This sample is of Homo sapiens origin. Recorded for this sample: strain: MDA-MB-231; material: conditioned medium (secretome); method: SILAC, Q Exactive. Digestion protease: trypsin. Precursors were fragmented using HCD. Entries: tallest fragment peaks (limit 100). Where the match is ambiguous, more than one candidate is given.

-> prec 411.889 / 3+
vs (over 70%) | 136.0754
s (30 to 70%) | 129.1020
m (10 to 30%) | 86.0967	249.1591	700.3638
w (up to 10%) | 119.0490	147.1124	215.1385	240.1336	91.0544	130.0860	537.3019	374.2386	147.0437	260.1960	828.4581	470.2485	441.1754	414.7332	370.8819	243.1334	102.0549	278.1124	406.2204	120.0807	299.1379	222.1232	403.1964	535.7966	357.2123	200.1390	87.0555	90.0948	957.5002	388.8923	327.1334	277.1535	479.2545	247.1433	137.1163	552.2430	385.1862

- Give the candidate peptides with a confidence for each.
  YLEKYYNLK (confidence 99%)

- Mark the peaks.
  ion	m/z
imm(Y)	136.0754
y1-H2O	129.1020
imm(L/I)	86.0967
a2	249.1591
y5	700.3638
y1	147.1124
internal LE-CO	215.1385
y1-NH3	130.0860
y4	537.3019
y3	374.2386
y2	260.1960
y6	828.4581
y7-H2O^2	470.2485
internal YYN	441.1754
y6^2	414.7332
internal LE	243.1334
imm(E)	102.0549
internal YN	278.1124
internal YY-CO	299.1379
y8^2	535.7966
y3-NH3	357.2123
imm(N)	87.0555
y7	957.5002
internal YY	327.1334
b2	277.1535
y7^2	479.2545

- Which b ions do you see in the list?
  b2.

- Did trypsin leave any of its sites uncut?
  1 left uncut: after K4.

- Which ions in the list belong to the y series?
  y1, y2, y3, y4, y5, y6, y7 and y8.